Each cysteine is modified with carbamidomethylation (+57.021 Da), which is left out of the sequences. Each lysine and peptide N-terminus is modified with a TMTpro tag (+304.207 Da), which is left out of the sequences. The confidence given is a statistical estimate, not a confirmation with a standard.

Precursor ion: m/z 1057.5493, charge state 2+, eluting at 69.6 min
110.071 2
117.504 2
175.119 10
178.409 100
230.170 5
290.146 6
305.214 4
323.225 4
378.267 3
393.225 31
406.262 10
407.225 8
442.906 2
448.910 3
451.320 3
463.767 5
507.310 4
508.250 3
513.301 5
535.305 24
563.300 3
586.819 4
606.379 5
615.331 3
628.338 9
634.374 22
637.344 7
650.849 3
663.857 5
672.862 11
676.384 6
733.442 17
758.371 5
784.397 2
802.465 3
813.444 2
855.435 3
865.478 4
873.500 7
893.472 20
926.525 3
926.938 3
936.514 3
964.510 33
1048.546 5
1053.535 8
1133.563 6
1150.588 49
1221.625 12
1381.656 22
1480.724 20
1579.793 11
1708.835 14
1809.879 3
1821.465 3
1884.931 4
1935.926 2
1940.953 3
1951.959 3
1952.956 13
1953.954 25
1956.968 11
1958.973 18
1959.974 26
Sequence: TEVVCAPPTAYIDFAR, very strong, 99%
Mods: only the fixed ones | Elemental formula: C89[13C]7H149N21[15N]2O28S | Calculated mass: 2113.0839 Da | Share of listed intensity explained: 51% | Backbone bonds with an ion: 12 of 15 | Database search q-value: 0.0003 | Species: Homo sapiens | Observed mass: 2113.084 Da
Peak identities:
  175.119 y1
  305.214 intact tag
  378.267 a1
  393.225 y3
  406.262 b1
  507.310 a2
  508.250 y4
  535.305 b2
  606.379 a3
  634.374 b3
  733.442 b4
  784.397 y6
  855.435 y7
  865.478 a5
  893.472 b5
  936.514 a6
  964.510 b6
  1048.546 parent-H2O 2+
  1053.535 y9
  1133.563 y10-NH3
  1150.588 y10
  1221.625 y11
  1381.656 y12
  1480.724 y13
  1579.793 y14
  1708.835 y15

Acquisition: The sample was obtained from Homo sapiens. Sample conditions: strain: HCT116; material: cell lysate; extract: soluble fraction after 48-58 °C heat gradient; multiplexed treatments: water control, O-acetyl-ADP-ribose, ADP-ribose, nicotinamide, NAD, AMP (1 mM each). Digestion protease: trypsin. MS instrument: Orbitrap Fusion Lumos | fragmentation: HCD.